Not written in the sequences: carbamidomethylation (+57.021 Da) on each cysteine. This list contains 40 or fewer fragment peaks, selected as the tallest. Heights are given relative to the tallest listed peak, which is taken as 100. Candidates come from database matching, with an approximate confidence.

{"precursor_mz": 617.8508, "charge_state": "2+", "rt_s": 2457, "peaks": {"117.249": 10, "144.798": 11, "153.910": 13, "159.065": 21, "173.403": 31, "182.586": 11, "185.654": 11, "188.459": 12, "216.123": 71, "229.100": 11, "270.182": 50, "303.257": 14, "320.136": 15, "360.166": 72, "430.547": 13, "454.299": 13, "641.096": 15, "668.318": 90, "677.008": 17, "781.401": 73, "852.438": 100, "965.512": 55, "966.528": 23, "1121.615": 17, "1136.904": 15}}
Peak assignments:
mz,ion
668.318,y5
781.401,y6
852.438,y7
965.512,y8
1121.615,y10
270.182,b3
454.299,b5
Suggested sequence: LGVLALGSWYR (very high)
Mods: none
Monoisotopic mass: 1233.6870 Da
Intensity explained: 51%
Bond coverage: 5 of 10
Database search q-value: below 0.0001
From protein: SPBc2 prophage-derived glycosyltransferase SunS (sunS2, A0A0D8FQT3)
Protein positions: 431-441
Organism: Ferrimicrobium acidiphilum

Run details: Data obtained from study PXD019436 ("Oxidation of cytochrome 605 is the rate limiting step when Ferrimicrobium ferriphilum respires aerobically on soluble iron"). Biological source: Ferrimicrobium acidiphilum DSM 19497. Proteins were proteolysed with trypsin. The instrument was Orbitrap Fusion, and the fragmentation method was HCD.